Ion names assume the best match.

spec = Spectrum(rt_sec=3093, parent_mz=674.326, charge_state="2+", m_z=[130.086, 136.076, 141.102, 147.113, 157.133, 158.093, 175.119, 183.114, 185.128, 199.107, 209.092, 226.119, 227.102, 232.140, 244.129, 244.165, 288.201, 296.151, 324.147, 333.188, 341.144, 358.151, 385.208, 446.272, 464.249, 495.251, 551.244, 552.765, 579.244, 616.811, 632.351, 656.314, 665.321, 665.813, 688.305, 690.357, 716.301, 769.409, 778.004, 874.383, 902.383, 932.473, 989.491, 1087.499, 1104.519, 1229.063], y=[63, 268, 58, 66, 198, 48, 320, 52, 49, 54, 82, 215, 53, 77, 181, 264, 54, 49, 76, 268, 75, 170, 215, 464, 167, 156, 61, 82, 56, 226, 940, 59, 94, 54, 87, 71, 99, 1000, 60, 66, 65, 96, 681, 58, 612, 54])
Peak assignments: Y immonium (136.08), y(1)-NH3 (158.09), y(1) (175.12), b(2)-H2O (226.12), b(2)-NH3 (227.10), y(2) (232.14), b(2) (244.13), internal HW-CO (296.15), internal HW (324.15), y(3) (333.19), b(3)-H2O (341.14), internal GYH (358.15), y(6)²⁺ (385.21), y(4) (446.27), y(8)²⁺ (495.25), a(5) (551.24), y(9)²⁺ (552.77), b(5) (579.24), y(10)²⁺ (616.81), y(5) (632.35), parent-H2O²⁺ (665.32), parent-NH3²⁺ (665.81), a(6) (688.31), b(6) (716.30), y(6) (769.41), a(7) (874.38), b(7) (902.38), y(7) (932.47), y(8) (989.49), y(9)-NH3 (1087.50), y(9) (1104.52)
Assignment: DKDGYHWLTGR
How sure: firm, 99%
Chemical formula: C60H86N18O18; Theoretical neutral mass: 1346.6367 Da; Share of listed intensity explained: 84%; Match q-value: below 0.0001; Source protein: acetate--CoA ligase (KK1_043678, A0A151QY83); Position in protein: 611-621; Protein's organism: Cajanus cajan; Order taken from the database: none

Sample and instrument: Sample from Cajanus cajan. The sample: material: leaf. The digestion used trypsin. Instrument of acquisition: Q Exactive HF.